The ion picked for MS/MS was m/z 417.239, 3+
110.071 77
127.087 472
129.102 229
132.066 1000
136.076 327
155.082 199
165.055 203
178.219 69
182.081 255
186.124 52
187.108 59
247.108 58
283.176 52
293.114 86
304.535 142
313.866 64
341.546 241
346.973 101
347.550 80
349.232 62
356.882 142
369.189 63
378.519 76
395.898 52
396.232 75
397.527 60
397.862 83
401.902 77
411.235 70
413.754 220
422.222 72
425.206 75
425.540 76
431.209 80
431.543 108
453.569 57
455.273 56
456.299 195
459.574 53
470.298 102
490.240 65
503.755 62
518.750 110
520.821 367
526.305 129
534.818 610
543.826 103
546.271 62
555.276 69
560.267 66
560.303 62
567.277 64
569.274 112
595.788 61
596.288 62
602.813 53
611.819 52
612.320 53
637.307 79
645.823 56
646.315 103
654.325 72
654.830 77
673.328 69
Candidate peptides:
* KKRRQELEY | moderate, 80%
* RQKRKELEY | very weak, 15%
The fragments do not clearly separate these candidates.
Observed mass: 1248.695 Da
Marked peaks under the best match: b2²⁺ at 129.10 | immonium Y at 136.08 | y1 at 182.08 | y2-H2O at 293.11 | b5²⁺ at 349.23 | p-H2O³⁺ at 411.24 | b6²⁺ at 413.75 | b7²⁺ at 470.30 | b8-NH3²⁺ at 526.31 | b8²⁺ at 534.82

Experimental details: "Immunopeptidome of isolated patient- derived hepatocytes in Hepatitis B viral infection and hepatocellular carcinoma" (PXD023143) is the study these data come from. The sample was prepared from Homo sapiens. Sample conditions: extract: HLA-I bound peptides (immunoprecipitation). Peptides analyzed as is, no protease digest. Fragmentation was carried out by HCD, with Orbitrap Fusion Lumos as the instrument.